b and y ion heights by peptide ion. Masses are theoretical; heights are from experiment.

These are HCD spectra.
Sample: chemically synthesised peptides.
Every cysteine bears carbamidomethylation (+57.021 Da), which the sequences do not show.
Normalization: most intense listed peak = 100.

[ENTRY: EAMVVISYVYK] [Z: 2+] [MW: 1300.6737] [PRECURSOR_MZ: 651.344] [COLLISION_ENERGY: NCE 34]
MZ  Rel. Int.  Ion
147.113  16  y1
201.087  96  b2
310.176  59  y2
332.127  53  b3
409.245  27  y3
530.264  4  b5
572.308  21  y4
659.340  57  y5
772.424  77  y6
871.492  100  y7
970.561  34  y8
1101.601  11  y9
1172.638  1  y10

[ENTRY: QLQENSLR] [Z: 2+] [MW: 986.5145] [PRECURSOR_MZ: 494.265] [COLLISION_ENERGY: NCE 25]
MZ  Rel. Int.  Ion
175.119  19  y1
242.150  27  b2
288.203  13  y2
370.208  5  b3
373.693  27  y6²⁺
375.235  31  y3
430.235  6  y7²⁺
489.278  62  y4
499.251  1  b4
618.321  93  y5
746.379  100  y6
859.463  10  y7

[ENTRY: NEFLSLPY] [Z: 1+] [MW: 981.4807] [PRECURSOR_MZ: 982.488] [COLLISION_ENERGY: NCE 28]
MZ  Rel. Int.  Ion
244.093  44  b2
279.134  52  y2
391.161  100  b3
392.218  14  y3
504.245  34  b4
591.277  34  b5
704.361  20  b6

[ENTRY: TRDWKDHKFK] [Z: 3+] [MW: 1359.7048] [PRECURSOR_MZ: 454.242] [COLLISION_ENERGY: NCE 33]
MZ  Rel. Int.  Ion
147.113  54  y1
258.156  9  b2
280.171  14  y4²⁺
294.181  25  y2
344.182  8  b5²⁺
373.183  100  b3
401.696  11  b6²⁺
422.276  10  y3
470.225  30  b7²⁺
494.772  10  y7²⁺
534.273  34  b8²⁺
552.285  6  y8²⁺
559.262  19  b4
559.335  17  y4
607.807  20  b9²⁺
674.362  22  y5
687.357  20  b5
802.384  30  b6
939.443  12  b7

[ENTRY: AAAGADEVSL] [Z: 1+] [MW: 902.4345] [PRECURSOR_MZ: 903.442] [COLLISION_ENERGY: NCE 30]
MZ  Rel. Int.  Ion
143.081  9  b2
214.119  14  b3
219.134  11  y2
271.140  47  b4
318.202  6  y3
342.177  39  b5
457.204  43  b6
586.247  100  b7
685.315  42  b8
761.368  7  y8
772.347  10  b9

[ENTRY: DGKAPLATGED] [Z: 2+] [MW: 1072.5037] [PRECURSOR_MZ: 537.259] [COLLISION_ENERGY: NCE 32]
MZ  Rel. Int.  Ion
134.045  75  y1
173.056  6  b2
263.087  23  y2
301.151  17  b3
320.109  30  y3
327.184  5  b7²⁺
372.188  78  b4
377.708  7  b8²⁺
406.219  5  b9²⁺
421.157  48  y4
470.740  5  b10²⁺
492.194  14  y5
582.325  65  b6
653.362  100  b7
702.330  22  y7
754.409  44  b8
773.368  7  y8
811.431  43  b9
940.473  11  b10

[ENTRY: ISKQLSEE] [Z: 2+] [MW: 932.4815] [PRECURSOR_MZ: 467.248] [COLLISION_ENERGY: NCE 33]
MZ  Rel. Int.  Ion
148.060  65  y1
201.123  18  b2
277.103  8  y2
364.135  13  y3
457.277  44  b4
477.219  5  y4
570.361  13  b5
605.278  15  y5
733.373  36  y6
820.405  100  y7

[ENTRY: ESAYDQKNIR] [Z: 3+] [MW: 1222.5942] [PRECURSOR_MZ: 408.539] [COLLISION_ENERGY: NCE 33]
MZ  Rel. Int.  Ion
175.119  82  y1
288.203  31  y2
329.703  26  y5²⁺
387.217  78  y6²⁺
402.246  98  y3
468.749  100  y7²⁺
504.267  41  y8²⁺
530.341  85  y4
547.783  10  y9²⁺
658.399  67  y5
773.426  99  y6
936.490  12  y7

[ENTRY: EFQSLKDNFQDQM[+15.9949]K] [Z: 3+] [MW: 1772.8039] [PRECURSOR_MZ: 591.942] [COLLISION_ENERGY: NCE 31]
MZ  Rel. Int.  Ion
147.113  26  y1
277.118  10  b2
294.148  31  y2
333.150  5  y5²⁺
405.177  27  b3
406.684  10  y6²⁺
422.207  18  y3
537.234  79  y4
555.267  9  b9²⁺
585.266  73  y9²⁺
641.808  31  y10²⁺
665.292  54  y5
676.810  39  b11²⁺
685.324  100  y11²⁺
740.839  73  b12²⁺
749.354  30  y12²⁺
812.361  18  y6
926.404  17  y7
962.458  9  b8
1041.431  28  y8
1169.526  7  y9

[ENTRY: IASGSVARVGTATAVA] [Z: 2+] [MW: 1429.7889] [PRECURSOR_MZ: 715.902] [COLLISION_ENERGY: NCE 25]
MZ  Rel. Int.  Ion
185.128  31  b2
189.123  41  y2
260.160  8  y3
272.160  18  b3
329.182  4  b4
361.208  8  y4
416.214  4  b5
432.245  2  y5
500.283  6  b11²⁺
515.282  8  b6
535.801  18  b12²⁺
586.320  71  b7
590.314  10  y7
621.844  100  b14²⁺
623.841  4  y14²⁺
671.378  43  b15²⁺
689.383  6  y8
742.421  18  b8
841.489  20  b9
845.484  10  y9
898.510  12  b10
916.521  24  y10
999.558  12  b11
1015.589  8  y11
1070.595  27  b12
1102.621  6  y12
1159.643  6  y13
1171.643  20  b13
1242.680  57  b14
1246.675  20  y14
1317.712  4  y15

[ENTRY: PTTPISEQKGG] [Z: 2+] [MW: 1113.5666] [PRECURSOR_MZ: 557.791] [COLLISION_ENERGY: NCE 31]
MZ  Rel. Int.  Ion
133.061  4  y2
199.108  29  b2
261.156  10  y3
300.155  23  b3
389.214  8  y4
408.217  30  y8²⁺
458.740  17  y9²⁺
510.292  5  b5
520.275  10  b10²⁺
597.324  17  b6
605.289  27  y6
718.373  7  y7
726.367  6  b7
815.426  100  y8
854.425  6  b8
916.473  33  y9
1017.521  17  y10